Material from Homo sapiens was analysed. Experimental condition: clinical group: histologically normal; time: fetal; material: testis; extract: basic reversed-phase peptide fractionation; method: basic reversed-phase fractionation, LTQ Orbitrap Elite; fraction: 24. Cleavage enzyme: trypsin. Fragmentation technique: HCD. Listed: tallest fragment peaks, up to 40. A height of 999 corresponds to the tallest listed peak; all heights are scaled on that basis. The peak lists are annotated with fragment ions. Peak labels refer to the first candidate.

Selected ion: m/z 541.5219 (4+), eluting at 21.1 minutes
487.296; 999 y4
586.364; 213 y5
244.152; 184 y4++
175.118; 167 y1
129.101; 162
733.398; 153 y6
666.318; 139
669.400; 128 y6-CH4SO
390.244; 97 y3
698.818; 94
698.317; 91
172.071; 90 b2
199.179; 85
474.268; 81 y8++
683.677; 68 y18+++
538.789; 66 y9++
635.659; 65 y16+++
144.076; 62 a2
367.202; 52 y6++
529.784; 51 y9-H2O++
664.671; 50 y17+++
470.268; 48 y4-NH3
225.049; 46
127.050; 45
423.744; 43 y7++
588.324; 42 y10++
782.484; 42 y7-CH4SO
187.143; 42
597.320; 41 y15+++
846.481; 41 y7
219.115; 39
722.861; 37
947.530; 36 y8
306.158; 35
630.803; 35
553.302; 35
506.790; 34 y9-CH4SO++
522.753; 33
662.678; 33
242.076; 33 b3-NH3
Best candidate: NGSDDQDKKVETLM[+15.9949]VPSKR
Reliability: 99%
Modifications: oxidation on M14
Calculated monoisotopic mass: 2162.0637 Da
Precursor mass error: -2.4 ppm
Protein: Kinectin (KTN1, Q86UP2)
Location: 172-190
Measured neutral mass: 2162.058 Da
Order not shown by the fragments: D5-K9, S17-K18